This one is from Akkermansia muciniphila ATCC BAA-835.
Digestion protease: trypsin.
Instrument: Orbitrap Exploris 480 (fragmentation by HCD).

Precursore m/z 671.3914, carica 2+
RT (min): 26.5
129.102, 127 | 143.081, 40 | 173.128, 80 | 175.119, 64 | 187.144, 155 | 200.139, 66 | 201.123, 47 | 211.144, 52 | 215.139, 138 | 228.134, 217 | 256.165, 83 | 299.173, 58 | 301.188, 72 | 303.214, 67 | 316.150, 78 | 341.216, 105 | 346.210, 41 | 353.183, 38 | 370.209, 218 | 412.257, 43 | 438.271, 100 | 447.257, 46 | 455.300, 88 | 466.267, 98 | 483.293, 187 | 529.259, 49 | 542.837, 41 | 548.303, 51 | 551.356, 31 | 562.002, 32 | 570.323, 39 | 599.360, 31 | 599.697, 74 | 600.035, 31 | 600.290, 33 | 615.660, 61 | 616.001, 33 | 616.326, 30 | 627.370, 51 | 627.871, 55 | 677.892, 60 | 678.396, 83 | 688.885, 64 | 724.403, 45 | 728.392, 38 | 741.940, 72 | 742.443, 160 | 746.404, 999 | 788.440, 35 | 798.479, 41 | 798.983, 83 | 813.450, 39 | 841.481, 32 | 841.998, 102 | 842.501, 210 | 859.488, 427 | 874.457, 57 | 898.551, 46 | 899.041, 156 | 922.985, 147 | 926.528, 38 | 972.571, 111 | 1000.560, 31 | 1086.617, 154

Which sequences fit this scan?
#1 AAINIIPTTTGAAK | very strong

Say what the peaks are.
746.404,y8
859.488,y9
370.209,b4
228.134,int. IN
483.293,b5
1086.617,y11
129.102,y1-H2O
972.571,y10
341.216,int. INI
438.271,int. NIIP
466.267,b5-NH3
455.300,a5
256.165,b3
200.139,y2-H2O
299.173,int. AIN
211.144,int. IP
548.303,y6
529.259,int. PTTTGA
201.123,y2-NH3
447.257,y5
412.257,int. AINI
346.210,y4
143.081,b2
353.183,b4-NH3
728.392,y8-H2O
841.481,y9-H2O

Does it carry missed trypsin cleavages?
Missed cleavages: none.

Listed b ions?
b2, b3, b4 and b5.

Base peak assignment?
m/z 746.404 corresponds to y8, i.e. the last 8 residues (PTTTGAAK), charge 1+.